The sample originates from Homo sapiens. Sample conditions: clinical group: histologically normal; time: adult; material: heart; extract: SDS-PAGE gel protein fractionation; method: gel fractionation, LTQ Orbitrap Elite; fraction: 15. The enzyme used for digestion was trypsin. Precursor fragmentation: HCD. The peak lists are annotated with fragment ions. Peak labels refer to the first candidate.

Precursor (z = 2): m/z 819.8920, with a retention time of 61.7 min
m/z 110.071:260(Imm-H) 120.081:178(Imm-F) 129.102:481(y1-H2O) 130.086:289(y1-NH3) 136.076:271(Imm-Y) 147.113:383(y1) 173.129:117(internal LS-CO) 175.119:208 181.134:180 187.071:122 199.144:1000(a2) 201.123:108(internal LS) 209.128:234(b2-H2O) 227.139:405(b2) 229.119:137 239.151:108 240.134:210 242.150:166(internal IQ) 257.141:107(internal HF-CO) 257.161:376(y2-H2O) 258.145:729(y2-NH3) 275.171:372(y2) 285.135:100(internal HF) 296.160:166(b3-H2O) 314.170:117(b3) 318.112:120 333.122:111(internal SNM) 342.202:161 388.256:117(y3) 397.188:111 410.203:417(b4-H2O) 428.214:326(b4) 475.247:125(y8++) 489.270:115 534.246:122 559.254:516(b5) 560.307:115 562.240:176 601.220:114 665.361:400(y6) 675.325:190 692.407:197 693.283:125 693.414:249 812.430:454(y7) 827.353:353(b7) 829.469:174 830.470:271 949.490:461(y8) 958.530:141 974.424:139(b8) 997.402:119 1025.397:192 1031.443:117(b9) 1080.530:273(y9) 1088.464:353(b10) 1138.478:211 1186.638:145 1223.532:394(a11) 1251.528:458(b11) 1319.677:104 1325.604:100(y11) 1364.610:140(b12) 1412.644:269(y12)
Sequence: [Acetyl]-ALSNMMHFGGYIQK
ID confidence: 0.99
Molecular formula: C73H111N19O20S2
Calculated mass: 1637.7694 Da
Precursor error: +0.0 ppm
Share of listed intensity explained: 73%
Backbone bonds with an ion: 12 of 13
From protein: Troponin T, cardiac muscle (TNNT2, P45379)
Position in protein: 187-200
Protein's organism: Homo sapiens
Residues whose order the peaks leave open: A1-L2